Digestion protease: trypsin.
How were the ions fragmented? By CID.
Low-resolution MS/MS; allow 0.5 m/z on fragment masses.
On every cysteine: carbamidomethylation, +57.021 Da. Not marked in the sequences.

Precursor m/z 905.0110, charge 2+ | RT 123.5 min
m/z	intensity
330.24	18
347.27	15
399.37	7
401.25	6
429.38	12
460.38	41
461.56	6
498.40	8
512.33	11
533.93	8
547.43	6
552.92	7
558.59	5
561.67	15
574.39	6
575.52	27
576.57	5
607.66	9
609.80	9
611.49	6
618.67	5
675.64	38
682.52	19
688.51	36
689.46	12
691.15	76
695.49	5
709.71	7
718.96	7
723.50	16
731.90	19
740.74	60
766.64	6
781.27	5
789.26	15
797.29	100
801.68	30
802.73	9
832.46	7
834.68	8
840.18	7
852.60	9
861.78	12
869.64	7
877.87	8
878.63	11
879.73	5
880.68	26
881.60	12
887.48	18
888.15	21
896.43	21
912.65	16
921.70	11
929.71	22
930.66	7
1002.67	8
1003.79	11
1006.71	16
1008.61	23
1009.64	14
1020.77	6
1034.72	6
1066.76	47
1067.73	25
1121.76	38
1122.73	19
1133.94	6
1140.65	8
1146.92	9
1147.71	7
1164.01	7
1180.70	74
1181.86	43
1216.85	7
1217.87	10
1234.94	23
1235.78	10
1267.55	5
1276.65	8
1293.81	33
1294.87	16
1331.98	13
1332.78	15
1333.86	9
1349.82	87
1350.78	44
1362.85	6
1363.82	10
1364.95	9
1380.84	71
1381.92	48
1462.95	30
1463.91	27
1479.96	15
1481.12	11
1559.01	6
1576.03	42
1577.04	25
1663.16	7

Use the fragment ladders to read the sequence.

The precursor's neutral mass is 1808.007 Da, given m/z 905.0110 and charge 2+.

Beginning at water plus a proton (19.018), read the y ions from the C-terminus:
y ion 347.27: +328.25 = a gap that this step does not resolve
y ion 460.38: +113.11 = L/I
y ion 575.52: +115.14 = D
y ion 688.51: +112.99 = L/I
y ion 801.68: +113.17 = L/I
y ion 929.71: +128.03 = K/Q
y ion 1066.76: +137.05 = H
y ion 1180.70: +113.94 = N
y ion 1293.81: +113.11 = L/I
y ion 1380.84: +87.03 = S
y ion 1479.96: +99.12 = V
Gap between the last y ion and the whole peptide (MH+): 329.05 = a gap that this step does not resolve

b series read N-terminus first; origin at a proton (1.007):
b ion 330.24: +329.23 = a gap that this step does not resolve
b ion 429.38: +99.14 = V
b ion 880.68: +451.30 = a gap that this step does not resolve
b ion 1008.61: +127.93 = K/Q
b ion 1121.76: +113.15 = L/I
b ion 1234.94: +113.18 = L/I
b ion 1349.82: +114.88 = D
b ion 1462.95: +113.13 = L/I
b ion 1576.03: +113.08 = L/I
b ion 1663.16: +87.13 = S
End of the b ladder to MH+ - H2O: 127.84 = K/Q

From these steps alone: [329.23 Da]VSLNH(K/Q)LLDLLS(K/Q). L is written for L/I.

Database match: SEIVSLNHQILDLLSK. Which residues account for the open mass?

- SEI: calculated 329.159, observed 329.23
Its calculated mass is 1808.004 Da, and the precursor gives 1808.007.

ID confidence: 99%
Ion assignments:
mz,ion
330.24,b3
347.27,y3
429.38,b4
460.38,y4
461.56,y4 isotope
498.40,b5-H2O
533.93,y9²⁺
561.67,b10²⁺
575.52,y5
576.57,y5 isotope
611.49,b6-H2O
675.64,b12²⁺
688.51,y6
689.46,y6 isotope
691.15,y12²⁺
740.74,y13²⁺
797.29,y14²⁺
801.68,y7
802.73,y7 isotope
852.60,a8 or y15-H2O²⁺
861.78,y15²⁺
880.68,b8
881.60,b8 isotope
896.43,parent-H2O²⁺
912.65,y8-NH3
929.71,y8
930.66,y8 isotope
1008.61,b9
1009.64,b9 isotope
1066.76,y9
1067.73,y9 isotope
1121.76,b10
1122.73,b10 isotope
1180.70,y10
1181.86,y10 isotope
1216.85,b11-H2O
1217.87,b11-NH3
1234.94,b11
1235.78,b11 isotope
1293.81,y11
1294.87,y11 isotope
1332.78,b12-NH3
1333.86,b12-NH3 isotope
1349.82,b12
1350.78,b12 isotope
1362.85,y12-H2O
1380.84,y12
1381.92,y12 isotope
1462.95,b13
1463.91,b13 isotope
1479.96,y13
1481.12,y13 isotope
1559.01,b14-NH3
1576.03,b14
1577.04,b14 isotope
1663.16,b15